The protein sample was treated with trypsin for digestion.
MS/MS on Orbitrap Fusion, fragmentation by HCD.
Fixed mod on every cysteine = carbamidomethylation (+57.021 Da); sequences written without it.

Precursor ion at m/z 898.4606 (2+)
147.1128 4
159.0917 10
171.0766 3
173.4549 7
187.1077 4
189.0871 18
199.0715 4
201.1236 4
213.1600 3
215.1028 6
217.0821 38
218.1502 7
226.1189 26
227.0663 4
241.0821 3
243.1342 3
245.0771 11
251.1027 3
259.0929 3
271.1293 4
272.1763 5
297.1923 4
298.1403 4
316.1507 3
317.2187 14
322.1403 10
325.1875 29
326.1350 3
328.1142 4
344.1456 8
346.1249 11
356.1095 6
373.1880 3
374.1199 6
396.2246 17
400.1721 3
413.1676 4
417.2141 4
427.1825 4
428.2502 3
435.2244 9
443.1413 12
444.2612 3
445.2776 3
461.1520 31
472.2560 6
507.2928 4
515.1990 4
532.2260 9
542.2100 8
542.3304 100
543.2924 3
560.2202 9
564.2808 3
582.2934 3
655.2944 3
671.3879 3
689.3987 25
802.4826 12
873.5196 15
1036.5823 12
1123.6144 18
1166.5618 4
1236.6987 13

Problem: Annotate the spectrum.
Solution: 542.3304 -> y5 | 217.0821 -> b2 | 461.1520 -> b4 | 325.1875 -> internal-PQV | 226.1189 -> internal-PQ | 689.3987 -> y6 | 1123.6144 -> y10 | 189.0871 -> a2 | 396.2246 -> internal-PQVA | 873.5196 -> y8 | 317.2187 -> y3 | 1236.6987 -> y11 | 1036.5823 -> y9 | 443.1413 -> b4-H2O | 802.4826 -> y7 | 346.1249 -> b3 | 245.0771 -> internal-ED | 322.1403 -> internal-SYA | 532.2260 -> a5 | 435.2244 -> internal-LSYA | 560.2202 -> b5 | 542.2100 -> b5-H2O | 344.1456 -> internal-EDV | 218.1502 -> y2 | 356.1095 -> internal-EED-H2O | 374.1199 -> internal-EED | 472.2560 -> internal-FPQV | 215.1028 -> internal-DV | 328.1142 -> b3-H2O | 199.0715 -> b2-H2O | 147.1128 -> y1 | 201.1236 -> y2-NH3 | 227.0663 -> internal-ED-H2O | 187.1077 -> internal-DV-CO | 373.1880 -> internal-FPQ | 445.2776 -> y4 | 241.0821 -> internal-EE-H2O | 428.2502 -> y4-NH3 | 251.1027 -> internal-SY | 259.0929 -> internal-EE | 213.1600 -> internal-VL | 655.2944 -> b6-H2O | 326.1350 -> internal-EDV-H2O

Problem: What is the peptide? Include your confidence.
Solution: SEEDVLSYALFPQVAK - 99%

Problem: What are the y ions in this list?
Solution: y1, y2, y3, y4, y5, y6, y7, y8, y9, y10 and y11.

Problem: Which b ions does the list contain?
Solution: b2, b3, b4 and b5.

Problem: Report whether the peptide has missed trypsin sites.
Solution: No.